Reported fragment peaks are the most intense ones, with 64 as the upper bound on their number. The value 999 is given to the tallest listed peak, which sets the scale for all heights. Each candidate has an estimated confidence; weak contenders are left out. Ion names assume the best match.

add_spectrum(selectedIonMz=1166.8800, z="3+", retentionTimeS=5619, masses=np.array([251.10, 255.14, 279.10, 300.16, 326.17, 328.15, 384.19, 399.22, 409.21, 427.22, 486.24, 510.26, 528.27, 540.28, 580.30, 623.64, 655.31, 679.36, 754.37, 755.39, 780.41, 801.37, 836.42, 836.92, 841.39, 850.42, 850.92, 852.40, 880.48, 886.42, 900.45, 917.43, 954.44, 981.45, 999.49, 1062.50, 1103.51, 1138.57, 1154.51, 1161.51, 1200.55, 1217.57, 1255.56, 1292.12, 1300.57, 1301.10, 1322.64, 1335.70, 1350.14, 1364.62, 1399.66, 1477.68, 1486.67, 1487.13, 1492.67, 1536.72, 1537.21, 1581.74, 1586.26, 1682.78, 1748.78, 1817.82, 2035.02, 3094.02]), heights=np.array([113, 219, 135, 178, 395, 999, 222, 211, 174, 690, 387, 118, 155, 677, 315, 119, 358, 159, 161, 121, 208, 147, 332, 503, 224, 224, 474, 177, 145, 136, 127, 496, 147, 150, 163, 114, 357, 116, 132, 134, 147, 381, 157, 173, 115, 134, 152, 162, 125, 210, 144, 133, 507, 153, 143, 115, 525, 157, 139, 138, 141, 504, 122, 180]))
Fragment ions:
ion	m/z
y_2	255.14
a_3	300.16
int(PEV)	326.17
b_3	328.15
y_3	384.19
a_4	399.22
b_4-H2O	409.21
b_4	427.22
b_5-H2O	510.26
b_5	528.27
y_5	540.28
y_6	655.31
y_7	754.37
b_8	886.42
y_8	917.43
y_9	1103.51
b_23-NH3(2+)	1364.62
y_25-NH3(2+)	1477.68
y_26(2+)	1536.72
y_27(2+)	1586.26
Peptide candidates:
1. TPEVTC[Carbamidomethyl]VVVDVSHEDPEVQFKWYVDGVEVH (90%)
Modified residues: carbamidomethylation on C6
Precursor mass error: -7.6 ppm
Intensity explained: 40%
Bond coverage: 11 of 29
Organism: Homo sapiens
Observed mass: 3497.618 Da

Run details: Material from Homo sapiens was analysed. Experimental condition: material: serum antibodies; clinical group: pemphigus; extract: desmoglein affinity column unbound fraction; method: LC-MS/MS, Q Exactive Plus. Acquired with HCD fragmentation.